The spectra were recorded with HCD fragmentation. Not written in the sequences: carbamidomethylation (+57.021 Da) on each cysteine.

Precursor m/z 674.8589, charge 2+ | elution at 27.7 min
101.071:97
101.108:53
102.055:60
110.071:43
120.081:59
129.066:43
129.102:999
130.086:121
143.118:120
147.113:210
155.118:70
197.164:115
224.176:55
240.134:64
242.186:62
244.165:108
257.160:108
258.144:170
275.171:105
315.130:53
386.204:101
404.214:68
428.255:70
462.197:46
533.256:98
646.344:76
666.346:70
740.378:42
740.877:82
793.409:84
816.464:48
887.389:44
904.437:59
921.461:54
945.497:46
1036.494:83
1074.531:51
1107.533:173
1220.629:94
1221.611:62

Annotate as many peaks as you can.
129.102 -> y1-H2O | 147.113 -> y1 | 1107.533 -> y9 | 258.144 -> y2-NH3 | 130.086 -> y1-NH3 | 257.160 -> y2-H2O | 275.171 -> y2 | 386.204 -> y3-H2O | 533.256 -> y4 | 101.071 -> Q immonium | 1220.629 -> y10 | 793.409 -> y6 | 1036.494 -> y8 | 646.344 -> y5 | 428.255 -> b4 | 666.346 -> p-NH3²⁺ | 404.214 -> y3 | 242.186 -> b2 | 102.055 -> E immonium | 904.437 -> y7-NH3 | 120.081 -> F immonium | 224.176 -> b2-H2O | 921.461 -> y7 | 101.108 -> a1 | 315.130 -> ADQ internal | 1074.531 -> b9 | 816.464 -> b7 | 462.197 -> ADQF internal | 945.497 -> b8

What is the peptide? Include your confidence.
KLADQFLEEQK - 0.99